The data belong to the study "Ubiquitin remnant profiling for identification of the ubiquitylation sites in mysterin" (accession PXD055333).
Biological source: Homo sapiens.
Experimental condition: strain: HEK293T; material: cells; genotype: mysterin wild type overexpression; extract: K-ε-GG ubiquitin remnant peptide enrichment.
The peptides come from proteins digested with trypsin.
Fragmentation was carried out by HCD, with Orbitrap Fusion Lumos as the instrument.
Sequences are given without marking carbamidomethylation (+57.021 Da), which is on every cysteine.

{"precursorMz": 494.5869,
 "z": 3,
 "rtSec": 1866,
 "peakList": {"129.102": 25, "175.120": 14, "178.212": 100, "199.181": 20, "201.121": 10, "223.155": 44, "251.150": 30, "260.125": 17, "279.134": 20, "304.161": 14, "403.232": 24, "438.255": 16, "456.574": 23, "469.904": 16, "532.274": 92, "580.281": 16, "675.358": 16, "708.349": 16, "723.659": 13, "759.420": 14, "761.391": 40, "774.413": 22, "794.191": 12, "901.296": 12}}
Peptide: HIASGNQK[+114.0429]EVER
Confidence: very strong
Molecular formula: C60H100N22O22 | Calculated monoisotopic mass: 1480.7383 Da | Error: +0.4 ppm | Explained intensity: 43% | Bonds covered: 7 of 11 | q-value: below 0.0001 | From protein: Ankyrin repeat domain-containing protein 27 (ANKRD27, Q96NW4) | Residues: 404-415 | Taxon: Homo sapiens | Measured neutral mass: 1480.739 Da
Fragment ions:
ion	m/z
y_1	175.120
a_2	223.155
b_2	251.150
y_2	304.161
y_3	403.232
y_4	532.274
b_6	580.281
b_7	708.349
y_5	774.413